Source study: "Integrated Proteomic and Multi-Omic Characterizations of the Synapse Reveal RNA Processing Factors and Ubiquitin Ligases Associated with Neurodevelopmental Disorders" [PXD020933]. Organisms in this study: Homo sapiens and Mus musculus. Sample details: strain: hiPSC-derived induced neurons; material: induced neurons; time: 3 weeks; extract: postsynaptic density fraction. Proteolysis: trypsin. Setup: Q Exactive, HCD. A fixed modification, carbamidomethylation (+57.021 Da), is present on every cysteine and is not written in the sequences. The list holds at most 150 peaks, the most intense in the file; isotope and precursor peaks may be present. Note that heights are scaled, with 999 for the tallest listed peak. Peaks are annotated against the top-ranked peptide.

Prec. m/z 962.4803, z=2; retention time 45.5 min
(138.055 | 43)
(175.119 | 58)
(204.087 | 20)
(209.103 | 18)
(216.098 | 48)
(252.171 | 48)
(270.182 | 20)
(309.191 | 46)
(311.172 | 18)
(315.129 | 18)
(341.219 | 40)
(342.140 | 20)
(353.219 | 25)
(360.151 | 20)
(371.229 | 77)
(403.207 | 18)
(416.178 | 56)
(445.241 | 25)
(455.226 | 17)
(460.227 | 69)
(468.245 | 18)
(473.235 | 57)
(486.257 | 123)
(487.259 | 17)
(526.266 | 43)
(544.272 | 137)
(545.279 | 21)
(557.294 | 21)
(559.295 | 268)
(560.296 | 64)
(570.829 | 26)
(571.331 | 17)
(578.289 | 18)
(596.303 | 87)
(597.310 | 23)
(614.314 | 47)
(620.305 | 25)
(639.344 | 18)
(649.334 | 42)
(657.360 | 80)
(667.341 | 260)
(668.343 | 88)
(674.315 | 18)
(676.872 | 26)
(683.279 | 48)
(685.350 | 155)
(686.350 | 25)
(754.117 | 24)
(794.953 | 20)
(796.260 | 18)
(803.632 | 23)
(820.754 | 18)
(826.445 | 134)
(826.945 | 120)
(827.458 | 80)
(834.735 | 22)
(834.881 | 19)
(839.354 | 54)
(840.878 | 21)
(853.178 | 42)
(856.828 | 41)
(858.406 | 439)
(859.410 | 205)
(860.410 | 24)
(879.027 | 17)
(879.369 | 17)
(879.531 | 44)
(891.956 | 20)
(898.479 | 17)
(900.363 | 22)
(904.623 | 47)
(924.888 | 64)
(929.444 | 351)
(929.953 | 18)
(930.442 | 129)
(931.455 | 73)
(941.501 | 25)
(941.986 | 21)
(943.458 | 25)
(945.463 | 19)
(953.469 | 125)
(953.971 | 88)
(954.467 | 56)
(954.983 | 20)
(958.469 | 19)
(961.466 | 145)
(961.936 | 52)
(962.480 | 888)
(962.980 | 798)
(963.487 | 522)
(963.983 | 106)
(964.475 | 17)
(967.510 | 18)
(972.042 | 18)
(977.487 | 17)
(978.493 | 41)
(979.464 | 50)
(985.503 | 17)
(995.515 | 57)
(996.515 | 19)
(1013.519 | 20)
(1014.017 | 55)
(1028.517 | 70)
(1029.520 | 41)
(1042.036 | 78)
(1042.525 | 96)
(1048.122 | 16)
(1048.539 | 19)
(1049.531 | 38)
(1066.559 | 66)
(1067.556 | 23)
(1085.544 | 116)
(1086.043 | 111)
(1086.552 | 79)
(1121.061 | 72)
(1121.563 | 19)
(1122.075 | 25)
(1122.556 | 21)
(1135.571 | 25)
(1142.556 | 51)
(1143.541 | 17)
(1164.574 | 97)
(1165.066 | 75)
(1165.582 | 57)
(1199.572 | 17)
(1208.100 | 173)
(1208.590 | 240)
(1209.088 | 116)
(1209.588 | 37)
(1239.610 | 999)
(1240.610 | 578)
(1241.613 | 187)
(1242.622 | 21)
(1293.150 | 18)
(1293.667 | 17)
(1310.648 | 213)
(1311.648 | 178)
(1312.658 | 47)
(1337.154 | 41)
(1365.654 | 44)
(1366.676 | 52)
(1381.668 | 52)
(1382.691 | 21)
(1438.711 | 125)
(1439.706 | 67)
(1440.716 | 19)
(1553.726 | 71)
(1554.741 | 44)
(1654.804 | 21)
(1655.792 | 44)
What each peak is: y_1 +R 175.119; y_5 403.207; y_6 +G 460.227; y_7 +V 559.295; y_8 +D 674.315; y_10 +PS 858.406; y_11 +A 929.444; y_12 +V 1028.517; y_13 +N 1142.556; y_14 +P 1239.610; y_14++ 620.305; y_15 +A 1310.648; y_16 +A 1381.668; y_17 +G 1438.711; y_18 +D 1553.726; b_2 +[Formyl]-IK 270.182; b_3 +T 371.229; b_4 +D 486.257; b_6 +GA 614.314; b_7 +A 685.350; b_10 +PNV 995.515; b_11 +A 1066.559; b_14 +PSD 1365.654; b_2-H2O 252.171; b_3-H2O 353.219; b_4-H2O 468.245; b_6-H2O 596.303; b_7-H2O 667.341; b_10-NH3 978.493; b_11-H2O 1048.539; b_11-NH3 1049.531; a_7 657.360; precursor-H2O++ 953.469; precursor++ 962.480; int PNV 311.172; int DGAA 315.129; b_4 M+1 487.259; y_7 M+1 560.296; b_6-H2O M+1 597.310; b_7-H2O M+1 668.343; b_7 M+1 686.350; y_10 M+1 859.410; y_10 M+2 860.410; y_11 M+1 930.442; precursor-H2O++ M+1 953.971; precursor-H2O++ M+2 954.467; precursor++ M+1 962.980; precursor++ M+2 963.487; precursor++ M+3 963.983; b_10 M+1 996.515; y_12 M+1 1029.520; b_11 M+1 1067.556; y_14 M+1 1240.610; y_14 M+2 1241.613; y_14 M+3 1242.622; y_15 M+1 1311.648; y_15 M+2 1312.658; y_17 M+1 1439.706; y_17 M+2 1440.716; y_18 M+1 1554.741
Peptide: [Formyl]-IKTDGAAPNVAPSDVGGGGGR - 90%
PTMs: formylation on the N-terminus
Molecular formula: C79H130N26O30
Error: +0.7 ppm
Bond coverage: 15 of 20
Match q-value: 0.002
Source protein: Contactin-1 (CNTN1, Q12860)